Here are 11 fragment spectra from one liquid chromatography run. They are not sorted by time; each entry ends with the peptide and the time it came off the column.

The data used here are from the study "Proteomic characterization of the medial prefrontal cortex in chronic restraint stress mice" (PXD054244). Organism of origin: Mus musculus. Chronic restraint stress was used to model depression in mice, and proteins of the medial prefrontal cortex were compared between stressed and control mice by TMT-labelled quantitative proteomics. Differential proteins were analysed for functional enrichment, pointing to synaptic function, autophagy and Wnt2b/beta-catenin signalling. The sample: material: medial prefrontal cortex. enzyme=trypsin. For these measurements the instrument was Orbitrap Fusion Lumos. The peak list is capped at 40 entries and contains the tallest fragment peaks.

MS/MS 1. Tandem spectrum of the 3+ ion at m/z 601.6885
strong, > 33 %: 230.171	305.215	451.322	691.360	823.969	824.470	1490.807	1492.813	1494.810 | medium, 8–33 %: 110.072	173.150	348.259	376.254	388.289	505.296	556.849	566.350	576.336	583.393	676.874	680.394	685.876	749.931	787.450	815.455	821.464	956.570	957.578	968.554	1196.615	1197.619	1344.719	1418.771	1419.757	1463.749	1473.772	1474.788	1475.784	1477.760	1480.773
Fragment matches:
cleaved tag: 305.215
a1: 348.259
b1: 376.254
y1: 451.322
b2: 505.296
y4(2+): 556.849
y2: 566.350
b3: 576.336
b7(2+): 676.874
y3: 680.394
b4: 691.360
Ranking:
1) [TMTpro]-AEADK[TMTpro]NDK[TMTpro] [0.99]
RT: 21.2 min

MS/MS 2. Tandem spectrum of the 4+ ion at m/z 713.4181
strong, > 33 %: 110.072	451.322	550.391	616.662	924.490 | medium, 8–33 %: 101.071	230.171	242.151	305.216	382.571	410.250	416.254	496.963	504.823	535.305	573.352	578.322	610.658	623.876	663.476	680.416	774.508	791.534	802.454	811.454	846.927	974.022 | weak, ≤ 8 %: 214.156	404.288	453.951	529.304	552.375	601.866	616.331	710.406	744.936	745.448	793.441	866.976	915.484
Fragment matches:
immonium Q: 101.071
immonium H: 110.072
internal IQ-CO: 214.156
internal IQ: 242.151
cleaved tag: 305.216
b5(3+): 382.571
b1: 404.288
b6(3+): 416.254
y1: 451.322
b7(3+): 453.951
b8(3+): 496.963
b4(2+): 504.823
b9(3+): 535.305
y2: 550.391
b5(2+): 573.352
b10(3+): 578.322
b11(3+): 616.662
b6(2+): 623.876
y3: 663.476
b7(2+): 680.416
b8(2+): 744.936
y4-NH3: 774.508
y4: 791.534
b9-H2O(2+): 793.441
b9(2+): 802.454
b10(2+): 866.976
b11-H2O(2+): 915.484
b11(2+): 924.490
b12(2+): 974.022
Ranking:
1) [TMTpro]-VGK[TMTpro]DHTLEDEDVIQIVK[TMTpro] [0.99]
RT: 39.5 min

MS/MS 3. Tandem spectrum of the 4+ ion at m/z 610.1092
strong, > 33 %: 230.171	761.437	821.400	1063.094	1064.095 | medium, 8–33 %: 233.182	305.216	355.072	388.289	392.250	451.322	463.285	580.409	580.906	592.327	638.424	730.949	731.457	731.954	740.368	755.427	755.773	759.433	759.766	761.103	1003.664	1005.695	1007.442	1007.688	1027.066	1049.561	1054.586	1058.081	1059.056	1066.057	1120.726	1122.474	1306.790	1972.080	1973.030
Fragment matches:
cleaved tag: 305.216
b1: 392.250
y1: 451.322
b2: 463.285
b3: 592.327
b6: 821.400
b9: 1122.474
Ranking:
1) [TMTpro]-SAEGGDADDK[TMTpro]K[TMTpro]K[TMTpro] [0.99]
RT: 21.1 min

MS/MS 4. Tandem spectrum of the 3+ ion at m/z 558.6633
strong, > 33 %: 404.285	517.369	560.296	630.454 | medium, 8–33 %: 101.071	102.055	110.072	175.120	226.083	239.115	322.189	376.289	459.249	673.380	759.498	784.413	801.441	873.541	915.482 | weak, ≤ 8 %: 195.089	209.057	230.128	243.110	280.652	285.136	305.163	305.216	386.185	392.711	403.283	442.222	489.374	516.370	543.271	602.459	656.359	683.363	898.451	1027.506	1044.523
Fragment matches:
immonium Q: 101.071
immonium E: 102.055
immonium H: 110.072
y1: 175.120
y3(2+): 230.128
internal TH: 239.115
internal NQ: 243.110
y4(2+): 280.652
internal HF: 285.136
y2-NH3: 305.163
cleaved tag: 305.216
y2: 322.189
a1: 376.289
internal THF: 386.185
y6-NH3(2+): 392.711
b1: 404.285
y3-NH3: 442.222
y3: 459.249
a2: 489.374
b2: 517.369
y4-NH3: 543.271
y4: 560.296
a3: 602.459
b3: 630.454
y5-NH3: 656.359
y5: 673.380
b4: 759.498
y6-NH3: 784.413
y6: 801.441
b5: 873.541
y7-NH3: 898.451
y7: 915.482
y8-NH3: 1027.506
y8: 1044.523
Ranking:
1) [TMTpro]-VLLENQITHFR [0.99]
RT: 40.6 min

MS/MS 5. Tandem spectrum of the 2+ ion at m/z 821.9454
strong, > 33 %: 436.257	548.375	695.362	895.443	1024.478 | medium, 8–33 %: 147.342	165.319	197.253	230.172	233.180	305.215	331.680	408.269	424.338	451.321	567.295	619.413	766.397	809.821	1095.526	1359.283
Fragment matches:
cleaved tag: 305.215
b1: 436.257
y1: 451.321
y2: 548.375
b2: 567.295
y3: 619.413
b3: 695.362
b4: 766.397
b5: 895.443
b6: 1024.478
b7: 1095.526
Ranking:
1) [TMTpro]-MMQAEEAPK[TMTpro] [0.99]
RT: 29.8 min

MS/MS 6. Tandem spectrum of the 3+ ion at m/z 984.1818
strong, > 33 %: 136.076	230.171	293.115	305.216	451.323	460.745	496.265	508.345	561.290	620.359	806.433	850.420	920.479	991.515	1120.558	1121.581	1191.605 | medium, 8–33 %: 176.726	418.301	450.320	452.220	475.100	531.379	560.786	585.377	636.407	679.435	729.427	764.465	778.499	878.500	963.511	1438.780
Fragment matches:
immonium Y: 136.076
internal EY: 293.115
cleaved tag: 305.216
y1: 451.323
y2: 508.345
b3: 620.359
y3: 636.407
y4: 764.465
b4: 806.433
y5: 878.500
b5: 920.479
b6: 991.515
b7: 1120.558
Ranking:
1) [TMTpro]-SLDWNAEYEVYVVAENQQGK[TMTpro] [0.99]
RT: 60.1 min

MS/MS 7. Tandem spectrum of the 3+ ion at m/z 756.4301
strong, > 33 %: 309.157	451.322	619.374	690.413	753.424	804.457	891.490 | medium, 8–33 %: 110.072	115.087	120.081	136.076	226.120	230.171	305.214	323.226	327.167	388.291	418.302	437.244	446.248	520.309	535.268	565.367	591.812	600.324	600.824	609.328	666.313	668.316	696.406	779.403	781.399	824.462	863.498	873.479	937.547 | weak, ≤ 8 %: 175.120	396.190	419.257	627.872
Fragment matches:
internal PQ: 226.120
cleaved tag: 305.214
internal PQT-H2O: 309.157
internal PQT: 327.167
b1: 419.257
y1: 451.322
b2: 520.309
y2: 565.367
b3: 619.374
b4: 690.413
y3: 696.406
y4: 753.424
b5: 804.457
y5: 824.462
a6: 863.498
b6-H2O: 873.479
b6: 891.490
y6: 937.547
Ranking:
1) [TMTpro]-NTVANSPQTLLAGMNK[TMTpro] [0.99]
RT: 43.6 min

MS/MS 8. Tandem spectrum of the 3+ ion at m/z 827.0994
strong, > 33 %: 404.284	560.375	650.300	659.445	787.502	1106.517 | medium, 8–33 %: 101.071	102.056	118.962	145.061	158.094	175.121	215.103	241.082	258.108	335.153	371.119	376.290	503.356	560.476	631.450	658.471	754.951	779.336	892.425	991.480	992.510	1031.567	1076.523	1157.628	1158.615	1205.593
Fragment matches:
immonium Q: 101.071
immonium E: 102.056
internal GS: 145.061
y1-NH3: 158.094
y1: 175.121
internal VD: 215.103
internal QE: 258.108
y2: 335.153
a1: 376.290
b1: 404.284
b2: 503.356
b3: 560.375
a4: 631.450
y5: 650.300
b4: 659.445
y6: 779.336
b5: 787.502
y7: 892.425
y8: 991.480
b7: 1031.567
y9: 1106.517
b9-H2O: 1157.628
b9-NH3: 1158.615
y10: 1205.593
Ranking:
1) [TMTpro]-VVGVQEDGSVVDVLESVEC[Carbamidomethyl]R [0.99]
RT: 55.2 min

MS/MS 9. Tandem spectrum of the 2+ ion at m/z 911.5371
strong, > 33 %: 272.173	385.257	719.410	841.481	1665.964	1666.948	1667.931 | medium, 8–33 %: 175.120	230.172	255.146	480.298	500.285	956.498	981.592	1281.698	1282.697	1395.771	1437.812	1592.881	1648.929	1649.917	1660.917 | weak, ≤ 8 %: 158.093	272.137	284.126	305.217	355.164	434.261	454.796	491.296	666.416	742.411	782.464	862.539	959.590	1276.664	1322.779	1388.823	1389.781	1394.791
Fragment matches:
y1-NH3: 158.093
y1: 175.120
y2-NH3: 255.146
y2: 272.173
cleaved tag: 305.217
y3: 385.257
b1: 434.261
y4: 500.285
b7(2+): 719.410
y6: 742.411
y7: 841.481
y8: 956.498
b3: 981.592
b6: 1322.779
y9: 1388.823
b7: 1437.812
Ranking:
1) [TMTpro]-EK[TMTpro]DVLEDIPR [0.99]
RT: 37.6 min

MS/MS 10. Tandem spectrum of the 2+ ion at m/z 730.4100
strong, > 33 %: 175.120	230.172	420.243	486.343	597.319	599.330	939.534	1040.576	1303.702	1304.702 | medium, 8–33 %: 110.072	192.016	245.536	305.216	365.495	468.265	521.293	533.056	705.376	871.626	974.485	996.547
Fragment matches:
y1: 175.120
cleaved tag: 305.216
b1: 420.243
y4: 486.343
b2: 521.293
b4: 705.376
y9: 939.534
b7: 974.485
y10: 1040.576
Ranking:
1) [TMTpro]-DTPSPGDVVLR [0.99]
RT: 32.6 min

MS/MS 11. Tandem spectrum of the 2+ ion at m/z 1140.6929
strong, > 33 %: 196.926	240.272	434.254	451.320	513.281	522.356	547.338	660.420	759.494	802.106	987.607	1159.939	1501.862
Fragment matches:
b1: 434.254
y1: 451.320
y2: 522.356
b2: 547.338
b3: 660.420
b4: 759.494
b6: 987.607
Ranking:
1) [TMTpro]-ELLVLDPEAFTILAK[TMTpro] [0.99]
RT: 59.6 min